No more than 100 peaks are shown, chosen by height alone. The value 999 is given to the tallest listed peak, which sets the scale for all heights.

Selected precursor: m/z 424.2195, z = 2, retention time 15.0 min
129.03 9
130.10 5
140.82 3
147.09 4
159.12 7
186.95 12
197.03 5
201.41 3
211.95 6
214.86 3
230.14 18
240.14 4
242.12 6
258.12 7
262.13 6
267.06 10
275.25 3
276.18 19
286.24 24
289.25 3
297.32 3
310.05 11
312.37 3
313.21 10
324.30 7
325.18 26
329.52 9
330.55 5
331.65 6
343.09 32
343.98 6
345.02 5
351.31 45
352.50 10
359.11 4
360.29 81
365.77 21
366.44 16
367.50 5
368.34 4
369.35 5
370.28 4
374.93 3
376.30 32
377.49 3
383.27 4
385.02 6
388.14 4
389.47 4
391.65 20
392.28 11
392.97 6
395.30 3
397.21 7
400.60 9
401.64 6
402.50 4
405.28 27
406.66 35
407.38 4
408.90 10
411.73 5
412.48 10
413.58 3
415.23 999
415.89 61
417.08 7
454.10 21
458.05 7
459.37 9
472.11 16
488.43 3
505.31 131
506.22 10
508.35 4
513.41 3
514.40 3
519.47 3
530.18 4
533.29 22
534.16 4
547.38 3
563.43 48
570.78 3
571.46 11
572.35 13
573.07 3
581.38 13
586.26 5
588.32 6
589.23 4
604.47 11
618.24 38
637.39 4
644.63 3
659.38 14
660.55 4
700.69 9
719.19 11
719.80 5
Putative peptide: GATIENSR (95%)
Modified residues: none | Molecular formula: C33H58N12O14 | Error: +5.8 ppm | Matched intensity: 64% | Bond coverage: 4 of 7 | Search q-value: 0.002 | Source protein: Keratin, type I cytoskeletal 19 (KRT19, P08727) | Protein positions: 143-150 | Species: Homo sapiens | Specificity: one end was not made by the enzyme | Order taken from the database: G1-A2, N6-R8
What each peak is: 325.18 (b4-H2O) | 343.09 (b4) | 351.31 (y6-H2O++) | 360.29 (y6++) | 376.30 (y3) | 377.49 (y3 13C) | 415.23 (prec-H2O++) | 454.10 (b5-H2O) | 505.31 (y4) | 506.22 (y4 13C) | 618.24 (y5)

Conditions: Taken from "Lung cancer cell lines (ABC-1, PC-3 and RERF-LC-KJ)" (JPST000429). The material is from Homo sapiens. Digestion of the proteins employed trypsin. The mass spectrometer used was LTQ Orbitrap, with CID as the fragmentation method. Fragment masses are of low resolution, good to about 0.5 m/z.